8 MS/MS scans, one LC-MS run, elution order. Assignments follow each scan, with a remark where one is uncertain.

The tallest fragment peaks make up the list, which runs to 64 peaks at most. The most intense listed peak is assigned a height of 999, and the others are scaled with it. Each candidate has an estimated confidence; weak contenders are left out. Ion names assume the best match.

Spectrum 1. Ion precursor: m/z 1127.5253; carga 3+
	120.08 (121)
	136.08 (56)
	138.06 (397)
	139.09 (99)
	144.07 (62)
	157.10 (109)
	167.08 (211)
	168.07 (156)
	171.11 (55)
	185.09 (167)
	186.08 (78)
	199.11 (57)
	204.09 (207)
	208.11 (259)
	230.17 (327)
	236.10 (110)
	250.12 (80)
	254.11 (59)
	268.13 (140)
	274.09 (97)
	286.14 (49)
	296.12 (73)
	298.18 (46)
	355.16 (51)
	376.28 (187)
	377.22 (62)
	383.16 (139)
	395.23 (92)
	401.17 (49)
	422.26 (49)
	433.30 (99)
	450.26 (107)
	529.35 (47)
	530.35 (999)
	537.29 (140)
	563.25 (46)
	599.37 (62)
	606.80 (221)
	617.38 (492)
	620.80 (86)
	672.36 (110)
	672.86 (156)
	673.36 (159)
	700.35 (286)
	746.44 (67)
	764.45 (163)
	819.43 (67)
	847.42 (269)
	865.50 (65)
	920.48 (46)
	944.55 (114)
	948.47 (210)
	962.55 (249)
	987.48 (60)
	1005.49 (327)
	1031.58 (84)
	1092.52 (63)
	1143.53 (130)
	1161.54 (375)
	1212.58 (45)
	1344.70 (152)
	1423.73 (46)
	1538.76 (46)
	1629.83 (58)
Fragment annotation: 120.08 [imm. F] | 136.08 [imm. Y] | 157.10 [internal-SP-28] | 167.08 [internal-SP-18] | 171.11 [internal-TP-28] | 185.09 [internal-SP] | 199.11 [internal-TP] | 230.17 [intact tag] | 268.13 [internal-PST-18] | 286.14 [internal-PST] | 298.18 [internal-PLS] | 376.28 [y1] | 395.23 [internal-PPLS] | 422.26 [a2] | 433.30 [y2] | 450.26 [b2] | 530.35 [y3] | 537.29 [b3] | 599.37 [y4-18] | 617.38 [y4] | 620.80 [y9-18^2] | 672.36 [a4] | 672.86 [y11-98^2] | 673.36 [y11-98^2 M+1] | 700.35 [b4] | 746.44 [y5-18] | 764.45 [y5] | 819.43 [a5] | 847.42 [b5] | 865.50 [y6] | 920.48 [a6] | 944.55 [y7-18] | 948.47 [b6] | 962.55 [y7] | 987.48 [b7-18] | 1005.49 [b7] | 1031.58 [y8-98] | 1092.52 [b8] | 1161.54 [b9-98] | 1344.70 [y11-98] | 1629.83 [y14-98]
Suggested sequence: (+229.16)-GYSYFTGSS(+79.97)PPLSPSTPSES(+79.97)PTFSPGK(+229.16)
Probability: 0.70
Alternatives: (+229.16)-GYSYFTGSSPPLS(+79.97)PSTPSES(+79.97)PTFSPGK(+229.16), 0.20
The peaks do not settle the modification site.

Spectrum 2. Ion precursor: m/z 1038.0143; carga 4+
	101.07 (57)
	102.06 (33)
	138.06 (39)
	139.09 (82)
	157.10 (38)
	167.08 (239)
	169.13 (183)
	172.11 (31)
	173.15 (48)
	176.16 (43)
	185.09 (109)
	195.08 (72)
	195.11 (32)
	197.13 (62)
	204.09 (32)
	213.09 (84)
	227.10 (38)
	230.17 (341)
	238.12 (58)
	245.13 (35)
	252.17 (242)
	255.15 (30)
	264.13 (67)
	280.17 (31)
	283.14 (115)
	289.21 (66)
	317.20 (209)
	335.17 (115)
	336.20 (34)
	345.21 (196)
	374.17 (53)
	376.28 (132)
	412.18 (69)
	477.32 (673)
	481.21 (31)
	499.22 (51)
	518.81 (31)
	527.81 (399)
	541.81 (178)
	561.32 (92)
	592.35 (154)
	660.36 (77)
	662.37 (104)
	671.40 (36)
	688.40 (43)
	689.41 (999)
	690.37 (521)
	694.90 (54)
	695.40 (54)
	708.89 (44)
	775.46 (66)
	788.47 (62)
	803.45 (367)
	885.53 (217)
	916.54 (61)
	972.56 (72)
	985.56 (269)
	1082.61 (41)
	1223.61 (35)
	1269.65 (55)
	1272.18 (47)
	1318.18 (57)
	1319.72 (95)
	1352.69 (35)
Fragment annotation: 101.07 [imm. Q] | 102.06 [imm. E] | 157.10 [internal-PS-28] | 167.08 [internal-PS-18] | 169.13 [internal-VP-28] | 185.09 [internal-PS] | 195.11 [internal-PP] | 197.13 [internal-VP] | 213.09 [internal-PD] | 227.10 [internal-PE] | 230.17 [intact tag] | 245.13 [internal-PF] | 283.14 [internal-PGQ] | 289.21 [a1] | 317.20 [b1] | 336.20 [y4-18^2] | 345.21 [y4^2] | 374.17 [internal-PFE] | 376.28 [y1] | 412.18 [internal-PGQE] | 477.32 [y2] | 499.22 [internal-PGQES] | 561.32 [b3] | 592.35 [y3] | 662.37 [a4] | 671.40 [y4-18] | 689.41 [y4] | 690.37 [b4] | 775.46 [a5] | 788.47 [y5] | 803.45 [b5] | 885.53 [y6] | 916.54 [b6] | 972.56 [y7] | 985.56 [b7-98] | 1082.61 [b8-98] | 1269.65 [y10-17]
Suggested sequence: (+229.16)-SPFEIIS(+79.97)PPAS(+79.97)PPEMTGQRVPSAPGQESPVPDTK(+229.16)
Probability: 0.65
Alternatives: (+229.16)-SPFEIIS(+79.97)PPASPPEMTGQRVPS(+79.97)APGQESPVPDTK(+229.16), 0.15; (+229.16)-SPFEIIS(+79.97)PPASPPEMT(+79.97)GQRVPSAPGQESPVPDTK(+229.16), 0.05
The peaks do not settle the modification site.

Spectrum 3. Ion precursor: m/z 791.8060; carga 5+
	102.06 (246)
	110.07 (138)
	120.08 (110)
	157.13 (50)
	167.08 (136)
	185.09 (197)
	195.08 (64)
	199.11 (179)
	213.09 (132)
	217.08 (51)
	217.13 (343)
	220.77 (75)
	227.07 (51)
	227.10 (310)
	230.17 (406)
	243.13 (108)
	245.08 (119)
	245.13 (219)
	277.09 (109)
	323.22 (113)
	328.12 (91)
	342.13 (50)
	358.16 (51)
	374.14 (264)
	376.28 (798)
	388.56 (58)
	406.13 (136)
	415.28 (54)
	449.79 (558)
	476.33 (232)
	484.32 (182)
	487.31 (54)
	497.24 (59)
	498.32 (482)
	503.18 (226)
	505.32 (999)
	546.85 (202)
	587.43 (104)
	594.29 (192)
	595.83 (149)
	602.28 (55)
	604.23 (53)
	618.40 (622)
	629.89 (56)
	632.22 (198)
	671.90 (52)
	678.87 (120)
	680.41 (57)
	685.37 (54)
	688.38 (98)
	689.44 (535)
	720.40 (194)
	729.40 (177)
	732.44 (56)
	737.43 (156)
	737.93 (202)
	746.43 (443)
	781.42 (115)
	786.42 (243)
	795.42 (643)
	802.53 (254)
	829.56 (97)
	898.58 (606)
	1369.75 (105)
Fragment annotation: 102.06 [imm. E] | 120.08 [imm. F] | 167.08 [internal-PS-18] | 185.09 [internal-PS] | 199.11 [internal-TP] | 217.08 [internal-ED-28] | 217.13 [internal-PF-28] | 227.07 [internal-ED-18] | 227.10 [internal-PE] | 230.17 [intact tag] | 243.13 [internal-LE] | 245.08 [internal-ED] | 245.13 [internal-PF] | 277.09 [internal-EM(+15.99)] | 358.16 [internal-LED] | 374.14 [internal-PEM(+15.99)] | 376.28 [y1] | 406.13 [internal-EM(+15.99)E] | 415.28 [b3^2] | 449.79 [b4-98^2] | 487.31 [y2-18] | 497.24 [internal-PPSTN] | 498.32 [b5-98^2] | 503.18 [internal-PEM(+15.99)E] | 505.32 [y2] | 546.85 [b6-98^2] | 587.43 [b1] | 594.29 [internal-PPPSTN] | 595.83 [b6^2] | 602.28 [internal-PFLED] | 618.40 [y3] | 632.22 [internal-PEM(+15.99)EE] | 678.87 [b8-18^2] | 689.44 [y4] | 729.40 [b9-18^2] | 746.43 [b10-98^2] | 786.42 [b10-18^2] | 795.42 [b10^2] | 802.53 [y5] | 829.56 [b3] | 898.58 [b4-98] | 1369.75 [y10-64]
Suggested sequence: (+229.16)-K(+229.16)LES(+79.97)PPPSTNPFLEDETTPEM(+15.99)EELALEK(+229.16)
Probability: 0.90
Alternatives: none in contention

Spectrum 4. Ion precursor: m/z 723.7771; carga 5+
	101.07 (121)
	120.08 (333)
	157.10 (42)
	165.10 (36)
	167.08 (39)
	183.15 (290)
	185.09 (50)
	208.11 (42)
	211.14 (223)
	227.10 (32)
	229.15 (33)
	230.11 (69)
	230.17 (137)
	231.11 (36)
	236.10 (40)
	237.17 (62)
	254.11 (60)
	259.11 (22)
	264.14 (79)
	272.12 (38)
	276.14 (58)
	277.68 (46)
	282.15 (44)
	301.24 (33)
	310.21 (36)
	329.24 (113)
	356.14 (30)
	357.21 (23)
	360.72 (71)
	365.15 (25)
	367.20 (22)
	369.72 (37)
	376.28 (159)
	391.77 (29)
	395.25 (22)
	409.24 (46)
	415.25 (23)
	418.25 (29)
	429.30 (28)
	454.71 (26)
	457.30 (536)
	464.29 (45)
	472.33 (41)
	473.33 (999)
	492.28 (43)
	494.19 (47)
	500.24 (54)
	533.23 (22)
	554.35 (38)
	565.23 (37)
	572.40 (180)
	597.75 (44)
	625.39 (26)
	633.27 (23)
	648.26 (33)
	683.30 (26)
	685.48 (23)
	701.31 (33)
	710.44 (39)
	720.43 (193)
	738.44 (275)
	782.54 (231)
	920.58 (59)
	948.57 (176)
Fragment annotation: 101.07 [imm. Q] | 120.08 [imm. F] | 157.10 [internal-PS-28] | 167.08 [internal-PS-18] | 183.15 [internal-PL-28] | 185.09 [internal-PS] | 211.14 [internal-PL] | 227.10 [internal-PE] | 230.11 [internal-TQ] | 230.17 [intact tag] | 237.17 [y2^2] | 254.11 [internal-PSS-18] | 264.14 [internal-PPS-18] | 272.12 [internal-PSS] | 276.14 [internal-QF] | 282.15 [internal-PPS] | 301.24 [a1] | 310.21 [internal-PIV] | 329.24 [b1] | 356.14 [internal-PEE] | 376.28 [y1] | 391.77 [y5^2] | 429.30 [a2] | 457.30 [b2] | 473.33 [y2] | 492.28 [internal-PPSPL] | 500.24 [internal-PSSID] | 554.35 [b3] | 572.40 [y3] | 685.48 [y4] | 710.44 [a5] | 720.43 [b5-18] | 738.44 [b5] | 782.54 [y5] | 920.58 [a7] | 948.57 [b7]
Suggested sequence: (+229.16)-VQPPSPLPSSIDSNSS(+79.97)PEEATQFQPIVPK(+229.16)
Probability: 0.40
Alternatives: (+229.16)-VQPPSPLPS(+79.97)SIDSNSSPEEATQFQPIVPK(+229.16), 0.15; (+229.16)-VQPPSPLPSS(+79.97)IDSNSSPEEATQFQPIVPK(+229.16), 0.10; (+229.16)-VQPPSPLPSSIDSNS(+79.97)SPEEATQFQPIVPK(+229.16), 0.10
The peaks do not settle the modification site.

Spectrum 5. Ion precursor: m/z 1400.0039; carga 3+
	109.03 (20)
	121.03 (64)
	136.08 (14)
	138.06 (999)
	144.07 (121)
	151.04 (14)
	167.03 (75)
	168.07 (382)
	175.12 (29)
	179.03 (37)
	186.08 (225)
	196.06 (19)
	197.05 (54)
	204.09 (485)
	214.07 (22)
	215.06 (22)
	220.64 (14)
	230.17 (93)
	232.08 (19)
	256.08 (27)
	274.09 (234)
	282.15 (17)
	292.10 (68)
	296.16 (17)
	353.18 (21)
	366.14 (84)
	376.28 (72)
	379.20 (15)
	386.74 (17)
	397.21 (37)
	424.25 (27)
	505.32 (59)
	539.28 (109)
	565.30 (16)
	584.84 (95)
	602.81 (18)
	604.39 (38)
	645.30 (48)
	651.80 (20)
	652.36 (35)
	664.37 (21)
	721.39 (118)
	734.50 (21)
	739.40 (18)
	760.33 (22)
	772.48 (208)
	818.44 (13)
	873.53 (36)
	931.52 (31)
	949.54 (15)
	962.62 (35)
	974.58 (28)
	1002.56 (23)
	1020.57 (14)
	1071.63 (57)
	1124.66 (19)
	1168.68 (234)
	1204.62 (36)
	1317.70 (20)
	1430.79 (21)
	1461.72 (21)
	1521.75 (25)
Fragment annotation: 136.08 [imm. Y] | 230.17 [intact tag] | 296.16 [internal-PPT] | 376.28 [y1] | 386.74 [y5^2] | 397.21 [internal-PPTT] | 424.25 [b2] | 505.32 [y2] | 539.28 [b3] | 565.30 [internal-PPTTPA] | 584.84 [y9^2] | 602.81 [b10-98^2] | 604.39 [y3] | 651.80 [b10^2] | 652.36 [b4] | 721.39 [b5-18] | 739.40 [b5] | 772.48 [y5] | 818.44 [b6-18] | 873.53 [y6] | 931.52 [b7-18] | 949.54 [b7] | 974.58 [y7] | 1002.56 [b8-18] | 1020.57 [b8] | 1071.63 [y8] | 1168.68 [y9] | 1204.62 [b10-98] | 1317.70 [b11-98] | 1430.79 [b12-98]
Suggested sequence: (+229.16)-GHDLSPLAS(+79.97)DILTNTSGSM(+15.99)DEGDDYLPPTTPAVEK(+229.16)
Probability: 0.95
Alternatives: none in contention

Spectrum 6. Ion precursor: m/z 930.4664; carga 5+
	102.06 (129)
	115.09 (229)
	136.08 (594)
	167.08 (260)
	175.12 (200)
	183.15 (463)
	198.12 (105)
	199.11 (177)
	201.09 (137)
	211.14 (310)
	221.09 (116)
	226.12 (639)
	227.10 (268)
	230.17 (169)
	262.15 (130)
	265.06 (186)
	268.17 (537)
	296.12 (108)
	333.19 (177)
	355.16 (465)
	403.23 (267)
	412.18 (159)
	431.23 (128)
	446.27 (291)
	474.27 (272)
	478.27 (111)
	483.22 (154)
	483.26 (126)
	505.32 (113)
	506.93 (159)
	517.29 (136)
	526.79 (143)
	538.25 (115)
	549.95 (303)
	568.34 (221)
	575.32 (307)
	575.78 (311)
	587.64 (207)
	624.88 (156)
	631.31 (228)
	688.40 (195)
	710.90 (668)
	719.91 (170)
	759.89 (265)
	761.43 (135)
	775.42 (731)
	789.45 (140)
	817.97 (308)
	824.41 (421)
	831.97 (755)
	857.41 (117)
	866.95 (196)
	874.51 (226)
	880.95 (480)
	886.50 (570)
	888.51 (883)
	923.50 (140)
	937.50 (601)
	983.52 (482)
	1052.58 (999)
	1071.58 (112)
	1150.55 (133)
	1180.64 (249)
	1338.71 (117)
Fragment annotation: 102.06 [imm. E] | 136.08 [imm. Y] | 175.12 [y1] | 183.15 [internal-LP-28] | 198.12 [internal-PQ-28] | 199.11 [internal-PT] | 201.09 [internal-AE] | 211.14 [internal-LP] | 221.09 [internal-GY] | 226.12 [internal-PQ] | 227.10 [internal-EP] | 230.17 [intact tag] | 262.15 [y2] | 265.06 [internal-PS(+79.97)] | 268.17 [internal-PLG] | 333.19 [y3] | 355.16 [internal-EPQ] | 412.18 [internal-PQEG] | 431.23 [internal-PLGY] | 446.27 [y4] | 478.27 [y9-98^2] | 483.22 [internal-PQEGA] | 505.32 [b5^2] | 506.93 [b10^3] | 526.79 [y10-98^2] | 549.95 [b11^3] | 568.34 [b7-98^2] | 575.32 [y5] | 575.78 [y10^2] | 587.64 [b12^3] | 624.88 [b8-98^2] | 631.31 [internal-PLGYAE] | 688.40 [y6] | 710.90 [b10-98^2] | 759.89 [b10^2] | 775.42 [b11-98^2] | 789.45 [y7] | 824.41 [b11^2] | 831.97 [b12-98^2] | 880.95 [b12^2] | 886.50 [y8] | 888.51 [b13-98^2] | 937.50 [b13^2] | 1052.58 [y10-98] | 1150.55 [y10] | 1180.64 [y12-98] | 1338.71 [y14-98]
Suggested sequence: (+229.16)-GVHK(+229.16)EGS(+79.97)LGDELLPLGYAEPEPQEGASAGAPS(+79.97)PTLELASR
Probability: 0.90
Alternatives: none in contention

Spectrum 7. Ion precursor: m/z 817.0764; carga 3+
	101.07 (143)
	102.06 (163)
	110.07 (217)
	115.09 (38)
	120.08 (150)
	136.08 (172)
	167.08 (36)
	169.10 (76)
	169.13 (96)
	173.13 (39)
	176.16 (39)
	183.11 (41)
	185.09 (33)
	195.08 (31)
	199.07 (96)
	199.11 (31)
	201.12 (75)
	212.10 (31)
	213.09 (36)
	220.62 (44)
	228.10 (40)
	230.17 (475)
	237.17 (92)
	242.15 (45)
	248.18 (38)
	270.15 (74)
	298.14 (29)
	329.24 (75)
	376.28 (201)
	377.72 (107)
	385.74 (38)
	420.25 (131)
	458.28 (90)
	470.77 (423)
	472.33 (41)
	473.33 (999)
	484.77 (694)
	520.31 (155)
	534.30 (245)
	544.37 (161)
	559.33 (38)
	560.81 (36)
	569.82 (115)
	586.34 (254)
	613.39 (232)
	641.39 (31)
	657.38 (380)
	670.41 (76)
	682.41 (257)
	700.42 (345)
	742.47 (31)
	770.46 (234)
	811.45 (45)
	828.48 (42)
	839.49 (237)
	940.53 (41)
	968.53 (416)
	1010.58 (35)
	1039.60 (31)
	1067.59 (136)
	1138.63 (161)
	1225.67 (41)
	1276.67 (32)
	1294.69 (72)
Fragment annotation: 101.07 [imm. Q] | 102.06 [imm. E] | 169.10 [internal-AP] | 173.13 [internal-SL-28] | 183.11 [internal-SL-18] | 201.12 [internal-SL] | 230.17 [intact tag] | 237.17 [y2^2] | 242.15 [internal-LQ] | 329.24 [b1] | 376.28 [y1] | 458.28 [b2] | 473.33 [y2] | 544.37 [y3] | 586.34 [b3] | 613.39 [y4-98] | 657.38 [b4] | 700.42 [y5-98] | 742.47 [a5] | 770.46 [b5] | 828.48 [y6-98] | 839.49 [b6-98] | 968.53 [b7-98] | 1067.59 [b8-98] | 1138.63 [b9-98] | 1225.67 [b10-98]
Suggested sequence: (+229.16)-VEQALS(+79.97)EVASSLQSS(+79.97)APK(+229.16)
Probability: 0.90
Alternatives: (+229.16)-VEQALS(+79.97)EVASSLQS(+79.97)SAPK(+229.16), 0.10
The peaks do not settle the modification site.

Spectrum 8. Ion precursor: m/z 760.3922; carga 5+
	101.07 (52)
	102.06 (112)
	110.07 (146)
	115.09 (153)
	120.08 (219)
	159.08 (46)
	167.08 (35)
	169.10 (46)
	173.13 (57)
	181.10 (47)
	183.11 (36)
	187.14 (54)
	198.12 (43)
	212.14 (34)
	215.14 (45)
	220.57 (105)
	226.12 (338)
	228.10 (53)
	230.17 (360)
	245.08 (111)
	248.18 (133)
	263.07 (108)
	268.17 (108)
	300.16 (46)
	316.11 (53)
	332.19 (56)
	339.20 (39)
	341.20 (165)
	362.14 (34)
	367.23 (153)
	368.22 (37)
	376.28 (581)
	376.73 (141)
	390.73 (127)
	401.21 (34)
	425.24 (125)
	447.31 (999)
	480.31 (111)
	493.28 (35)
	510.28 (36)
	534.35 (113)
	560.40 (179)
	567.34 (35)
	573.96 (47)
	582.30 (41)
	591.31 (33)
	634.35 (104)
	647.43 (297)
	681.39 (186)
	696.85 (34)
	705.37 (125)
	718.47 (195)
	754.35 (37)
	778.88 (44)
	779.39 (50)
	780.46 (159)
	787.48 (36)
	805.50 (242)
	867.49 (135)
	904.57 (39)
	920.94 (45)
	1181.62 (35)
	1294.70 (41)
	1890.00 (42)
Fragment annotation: 101.07 [imm. Q] | 102.06 [imm. E] | 110.07 [imm. H] | 159.08 [internal-TG] | 187.14 [internal-TL-28] | 198.12 [internal-PQ-28] | 215.14 [internal-TL] | 226.12 [internal-PQ] | 230.17 [intact tag] | 245.08 [internal-DE] | 263.07 [internal-DM(+15.99)] | 300.16 [internal-LAD] | 316.11 [internal-ADE] | 332.19 [b4-18^2] | 339.20 [internal-PQL] | 341.20 [b4^2] | 362.14 [internal-DM(+15.99)V] | 367.23 [b1] | 376.28 [y1] | 390.73 [b5^2] | 401.21 [internal-TLAD] | 425.24 [b6-18^2] | 447.31 [y2] | 480.31 [b2] | 560.40 [y3] | 567.34 [b3] | 591.31 [b10-98^2] | 647.43 [y4] | 681.39 [b4] | 705.37 [b12-98^2] | 718.47 [y5] | 754.35 [b12^2] | 778.88 [b13-98^2] | 779.39 [b13-98^2 M+1] | 780.46 [b5] | 805.50 [y6] | 867.49 [b6] | 904.57 [y7] | 1181.62 [b10-98] | 1294.70 [b11-98]
Suggested sequence: (+229.16)-HLSNVSS(+79.97)TGSIDM(+15.99)VDSPQLATLADEVSASLAK(+229.16)
Probability: 0.30
Alternatives: (+229.16)-HLSNVSSTGS(+79.97)IDM(+15.99)VDSPQLATLADEVSASLAK(+229.16), 0.25; (+229.16)-HLSNVSST(+79.97)GSIDM(+15.99)VDSPQLATLADEVSASLAK(+229.16), 0.25; (+229.16)-HLSNVS(+79.97)STGSIDM(+15.99)VDSPQLATLADEVSASLAK(+229.16), 0.15
The peaks do not settle the modification site.

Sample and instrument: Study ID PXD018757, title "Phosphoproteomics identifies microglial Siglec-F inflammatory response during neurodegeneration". Origin (species): Mus musculus. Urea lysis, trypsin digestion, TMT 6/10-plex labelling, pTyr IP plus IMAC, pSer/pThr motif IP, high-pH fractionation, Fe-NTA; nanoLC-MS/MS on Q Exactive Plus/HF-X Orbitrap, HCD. Protease: trypsin. Fragmentation technique: HCD.